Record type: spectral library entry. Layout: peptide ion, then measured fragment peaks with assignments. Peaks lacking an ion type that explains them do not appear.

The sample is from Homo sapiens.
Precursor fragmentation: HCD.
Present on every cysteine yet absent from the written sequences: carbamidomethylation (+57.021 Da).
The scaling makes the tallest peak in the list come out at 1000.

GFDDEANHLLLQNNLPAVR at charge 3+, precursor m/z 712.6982
BEGIN PEAKS
* (175.119,262) <y1>
* (177.102,681) <a2>
* (205.097,212) <b2>
* (242.151,89) <int(LQ)>
* (442.278,1000) <y4>
* (555.363,222) <y5>
* (669.406,216) <y6>
* (766.414,85) <y7-NH3>
* (783.448,532) <y7>
* (894.481,157) <y8-NH3>
* (911.505,278) <y8>
* (957.982,109) <y17-NH3++>
* (966.499,167) <y17++>
* (1007.562,94) <y9-NH3>
* (1024.595,207) <y9>
* (1112.501,389) <b10>
* (1137.683,146) <y10>
* (1225.583,201) <b11>
* (1250.764,99) <y11>
END PEAKS
P(correct): 0.99

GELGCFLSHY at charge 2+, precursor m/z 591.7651
BEGIN PEAKS
* (102.055,125) <imm. E>
* (110.071,446) <imm. H>
* (120.081,155) <imm. F>
* (133.043,216) <imm. C(cam)>
* (136.075,95) <imm. Y>
* (143.117,67) <int(LG-CO)>
* (159.076,763) <a2>
* (171.112,104) <int(LG)>
* (187.071,1000) <b2>
* (197.103,65) <int(SH-CO)>
* (218.059,149) <int(GC)>
* (225.098,476) <int(SH)>
* (280.110,76) <int(CF-CO)>
* (300.155,76) <b3>
* (301.128,125) <y2-H2O>
* (308.105,78) <int(CF)>
* (319.139,823) <y2>
* (331.142,128) <int(LGC)>
* (338.182,62) <int(LSH)>
* (365.126,126) <int(GCF)>
* (388.161,91) <y3-H2O>
* (406.171,609) <y3>
* (413.679,74) <y6++>
* (478.208,50) <int(LGCF)>
* (519.254,220) <y4>
* (666.322,307) <y5>
* (826.350,168) <y6>
* (865.358,52) <y7-H2O>
* (883.374,643) <y7>
* (996.454,136) <y8>
END PEAKS
P(correct): 0.95

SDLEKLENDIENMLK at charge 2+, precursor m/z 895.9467
BEGIN PEAKS
* (129.102,733) <y1-H2O>
* (147.113,315) <y1>
* (260.197,229) <y2>
* (316.151,433) <b3>
* (445.192,387) <b4>
* (505.278,228) <y4>
* (634.320,286) <y5>
* (668.365,184) <b6-H2O>
* (673.855,401) <y11++>
* (686.376,390) <b6>
* (738.374,159) <y12++>
* (747.405,260) <y6>
* (794.918,250) <y13++>
* (795.417,285) <y13++ M+1>
* (815.412,260) <b7>
* (862.431,222) <y7>
* (887.437,203) <precursor-NH3++>
* (976.478,403) <y8>
* (1044.490,247) <b9>
* (1105.519,806) <y9>
* (1218.603,1000) <y10>
* (1346.708,355) <y11>
* (1400.659,197) <b12>
END PEAKS
P(correct): 0.99